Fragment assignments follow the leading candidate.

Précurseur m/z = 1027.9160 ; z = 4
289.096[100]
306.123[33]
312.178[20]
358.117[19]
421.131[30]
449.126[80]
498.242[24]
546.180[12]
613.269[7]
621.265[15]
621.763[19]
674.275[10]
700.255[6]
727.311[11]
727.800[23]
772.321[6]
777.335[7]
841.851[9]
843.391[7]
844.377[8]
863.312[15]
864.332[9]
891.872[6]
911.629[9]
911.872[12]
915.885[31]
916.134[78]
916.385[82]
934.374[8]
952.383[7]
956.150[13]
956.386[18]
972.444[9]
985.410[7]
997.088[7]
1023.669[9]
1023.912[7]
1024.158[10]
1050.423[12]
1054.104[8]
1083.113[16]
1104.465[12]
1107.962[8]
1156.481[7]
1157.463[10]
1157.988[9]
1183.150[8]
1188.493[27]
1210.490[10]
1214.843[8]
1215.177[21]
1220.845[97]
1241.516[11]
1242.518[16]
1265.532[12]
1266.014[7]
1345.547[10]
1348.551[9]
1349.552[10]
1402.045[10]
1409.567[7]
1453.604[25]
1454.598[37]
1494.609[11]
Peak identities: 289.096 b3; 312.178 y2; 421.131 a4; 449.126 b4; 498.242 y4; 546.180 b5; 613.269 y5; 621.763 y10++; 700.255 b7; 727.800 y12++; 777.335 y13++; 841.851 y14++; 863.312 b8; 1023.669 precursor-NH3++++; 1023.912 precursor-NH3++++ iso1; 1024.158 precursor-NH3++++ iso2; 1050.423 y17++; 1107.962 y18++; 1157.463 y19++; 1188.493 y31+++; 1220.845 y32+++; 1242.518 y10; 1265.532 y21++; 1345.547 y22++; 1409.567 y23++; 1454.598 y12; 1494.609 y25++
Assignment: C[Carbamidomethyl]GAC[Carbamidomethyl]PPGYSGNGIQC[Carbamidomethyl]TDVDEC[Carbamidomethyl]KEVPDAC[Carbamidomethyl]FNHN[Deamidated]GEHR (98%)
Modified residues: carbamidomethylation on C1, carbamidomethylation on C4, carbamidomethylation on C15, carbamidomethylation on C21, carbamidomethylation on C28 and deamidation on N32
Monoisotopic mass: 4107.6299 Da
Mass error: +1.2 ppm
Explained intensity: 52%
Organism: Homo sapiens
Order taken from the database: C1-A3, P6-G7, S9-N11, G12-I13, T16-D17, E20-K22, P25-D26, A27-H31, G33-E34, H35-R36

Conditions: Sample from Homo sapiens. Experimental condition: material: peripheral blood mononuclear cell nuclear extract; treatment: none (nuclear proteome); extract: nuclear extract, FASP digest; method: label-free, SAX fractionation; fraction: SAX pH 4. Cleaved with trypsin. How were the ions fragmented? By HCD.